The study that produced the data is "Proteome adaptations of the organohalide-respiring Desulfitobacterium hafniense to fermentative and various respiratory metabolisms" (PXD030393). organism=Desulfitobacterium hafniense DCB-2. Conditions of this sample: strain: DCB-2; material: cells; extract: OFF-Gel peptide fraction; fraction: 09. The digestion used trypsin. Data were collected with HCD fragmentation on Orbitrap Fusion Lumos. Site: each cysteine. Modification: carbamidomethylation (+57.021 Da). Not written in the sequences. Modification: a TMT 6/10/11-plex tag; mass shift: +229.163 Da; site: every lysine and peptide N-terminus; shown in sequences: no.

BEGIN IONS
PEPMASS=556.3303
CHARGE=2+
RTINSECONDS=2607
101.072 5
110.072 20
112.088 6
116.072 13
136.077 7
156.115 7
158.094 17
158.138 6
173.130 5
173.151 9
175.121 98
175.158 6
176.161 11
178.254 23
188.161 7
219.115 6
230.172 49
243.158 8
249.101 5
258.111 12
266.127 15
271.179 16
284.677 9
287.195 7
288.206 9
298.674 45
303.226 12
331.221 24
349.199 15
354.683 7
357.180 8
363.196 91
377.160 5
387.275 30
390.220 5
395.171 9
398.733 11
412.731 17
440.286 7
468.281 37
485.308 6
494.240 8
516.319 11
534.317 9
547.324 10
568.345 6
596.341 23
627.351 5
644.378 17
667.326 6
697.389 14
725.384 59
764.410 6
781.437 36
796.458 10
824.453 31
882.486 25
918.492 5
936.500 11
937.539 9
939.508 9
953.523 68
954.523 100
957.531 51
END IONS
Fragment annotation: 175.12: y1; 288.21: y2; 387.28: y3; 516.32: y4; 644.38: y5; 781.44: y6; 331.22: b1; 468.28: b2; 596.34: b3; 725.38: b4; 363.20: b4++; 824.45: b5; 412.73: b5++; 937.54: b6; 158.09: y1-NH3; 271.18: y2-NH3; 627.35: y5-NH3; 764.41: y6-NH3; 354.68: b4-NH3++; 303.23: a1; 440.29: a2; 568.35: a3; 697.39: a4; 796.46: a5; 547.32: precursor-H2O++; 258.11: internal QE; 266.13: internal HQ; 357.18: internal QEV; 377.16: internal HQE-H2O; 395.17: internal HQE; 494.24: internal HQEV; 101.07: Q immonium; 110.07: H immonium; 112.09: R-NH3 immonium; 230.17: whole tag
Candidate: THQEVLR
Chance of being right: 99%
Other candidates: -
Precursor mass error: +10.1 ppm | Cleavages seen: 6 of 6 | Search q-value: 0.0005 | Species: Desulfitobacterium hafniense | Observed mass: 1110.646 Da | Order taken from the database: none